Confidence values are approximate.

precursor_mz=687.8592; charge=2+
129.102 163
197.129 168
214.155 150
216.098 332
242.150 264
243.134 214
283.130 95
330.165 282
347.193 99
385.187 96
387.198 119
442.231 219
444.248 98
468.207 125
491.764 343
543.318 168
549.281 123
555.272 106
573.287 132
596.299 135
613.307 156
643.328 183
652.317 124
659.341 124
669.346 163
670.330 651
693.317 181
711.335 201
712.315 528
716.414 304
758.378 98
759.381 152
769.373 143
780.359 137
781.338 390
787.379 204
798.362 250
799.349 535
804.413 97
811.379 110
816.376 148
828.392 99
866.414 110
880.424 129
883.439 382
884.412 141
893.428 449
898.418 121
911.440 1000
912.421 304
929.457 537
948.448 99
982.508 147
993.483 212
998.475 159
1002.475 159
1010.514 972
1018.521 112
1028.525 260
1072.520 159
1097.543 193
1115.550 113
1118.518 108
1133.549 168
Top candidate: QLDEKDSLVSQL [80%]; else something else [20%]
Precursor neutral mass: 1373.704 Da
Ion assignments: 214.155 = a2, 216.098 = int. SQ, 242.150 = b2, 243.134 = y2-17, 330.165 = y3-17, 347.193 = y3, 444.248 = int. KDSL, 468.207 = b4-18, 549.281 = b10-18^2, 596.299 = b5-18, 613.307 = b11-18^2, 711.335 = b6-18, 712.315 = b6-17, 798.362 = b7-18, 799.349 = b7-17, 816.376 = b7, 911.440 = b8-18, 912.421 = b8-17, 929.457 = b8, 1010.514 = b9-18, 1028.525 = b9, 1097.543 = b10-18, 1115.550 = b10, 1133.549 = y10

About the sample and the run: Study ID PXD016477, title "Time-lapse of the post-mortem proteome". The sample analysed here came from Mus musculus. Recorded for this sample: strain: CBB6F1; material: mandible (dentary); genotype: wild type; treatment: post-mortem at 21 °C; time: 24 h post-mortem. Cleaved with trypsin. Acquisition was done on Q Exactive.